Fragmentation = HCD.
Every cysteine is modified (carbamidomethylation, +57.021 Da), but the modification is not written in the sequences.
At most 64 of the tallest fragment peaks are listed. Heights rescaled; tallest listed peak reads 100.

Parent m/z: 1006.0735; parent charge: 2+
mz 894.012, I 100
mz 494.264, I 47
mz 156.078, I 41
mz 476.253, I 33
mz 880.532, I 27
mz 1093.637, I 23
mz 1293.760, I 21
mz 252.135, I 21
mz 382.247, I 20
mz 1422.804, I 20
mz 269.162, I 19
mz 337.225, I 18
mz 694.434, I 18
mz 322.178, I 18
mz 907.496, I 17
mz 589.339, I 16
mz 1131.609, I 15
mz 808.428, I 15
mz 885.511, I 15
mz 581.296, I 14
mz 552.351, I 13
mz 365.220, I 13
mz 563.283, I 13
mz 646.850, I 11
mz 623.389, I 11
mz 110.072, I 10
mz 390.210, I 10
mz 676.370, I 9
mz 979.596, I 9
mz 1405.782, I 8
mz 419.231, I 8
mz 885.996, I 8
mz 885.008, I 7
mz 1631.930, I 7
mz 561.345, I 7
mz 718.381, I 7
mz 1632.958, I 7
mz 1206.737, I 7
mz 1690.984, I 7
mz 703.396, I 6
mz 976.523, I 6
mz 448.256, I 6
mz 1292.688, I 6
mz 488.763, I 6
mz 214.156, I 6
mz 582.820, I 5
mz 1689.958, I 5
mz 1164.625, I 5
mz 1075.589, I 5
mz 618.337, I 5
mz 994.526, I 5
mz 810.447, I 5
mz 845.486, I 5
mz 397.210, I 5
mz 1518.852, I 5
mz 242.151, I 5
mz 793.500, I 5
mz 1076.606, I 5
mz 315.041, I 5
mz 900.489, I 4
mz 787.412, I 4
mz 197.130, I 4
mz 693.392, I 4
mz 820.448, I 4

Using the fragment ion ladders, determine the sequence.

The precursor has m/z 1006.0735 and charge 2+, which gives a neutral mass of 2010.132 Da.

y series, read from the C-terminus, starting from water plus a proton (19.018):
y1 156.078: +137.060 = H
y2 269.162: +113.084 = L/I
y3 382.247: +113.085 = L/I
y5 552.351: +170.104 = a gap, perhaps A + V, or G + L/I
y6 623.389: +71.038 = A
y7 694.434: +71.045 = A
y8 793.500: +99.066 = V
y9 880.532: +87.032 = S
y10 979.596: +99.064 = V
y11 1093.637: +114.041 = N
y12 1206.737: +113.100 = L/I
y13 1293.760: +87.023 = S
y14 1422.804: +129.044 = E
y 1689.958: +267.154 = a gap (residues unknown)
Final y -> MH+: 321.18 = a gap (residues unknown)

For the b series, read from the N-terminus and start from a proton (1.007):
b 322.178: +321.171 = a gap (residues unknown)
b 419.231: +97.053 = P
b 476.253: +57.022 = G
b 589.339: +113.086 = L/I
b 718.381: +129.042 = E
b 1131.609: +413.228 = a gap (residues unknown)

Reading, N- to C-terminus: <gap 321.171>PGLESLNVSVAA<gap 170.104>LLH (unresolved stretches are given as masses). I and L are not distinguished.

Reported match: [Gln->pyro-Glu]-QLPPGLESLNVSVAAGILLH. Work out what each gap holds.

321.171 = [Gln->pyro-Glu]-QLP (calculated 321.169)
170.104 = GI (calculated 170.106)
The whole peptide comes to 2010.115 Da, against 2010.132 measured.

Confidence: 99%
Assigned peaks: 110.072 (immonium H), 156.078 (y1), 197.130 (a2), 242.151 (internal-VAA), 252.135 (internal-PPG), 269.162 (y2), 322.178 (b3), 365.220 (internal-LPPG), 382.247 (y3), 397.210 (internal-PGLE), 419.231 (b4), 448.256 (a5), 476.253 (b5), 494.264 (internal-PPGLE), 552.351 (y5), 561.345 (a6), 581.296 (internal-PPGLES), 589.339 (b6), 623.389 (y6), 694.434 (y7), 703.396 (y14-NH3++), 718.381 (b7), 793.500 (y8), 845.486 (y17++), 880.532 (y9), 885.008 (y18-H2O++), 885.511 (y18-H2O++ M+1), 894.012 (y18++), 900.489 (b9-H2O), 979.596 (y10), 1076.606 (y11-NH3), 1093.637 (y11), 1131.609 (b11), 1206.737 (y12), 1293.760 (y13), 1405.782 (y14-NH3), 1422.804 (y14), 1518.852 (y15-NH3), 1689.958 (y17)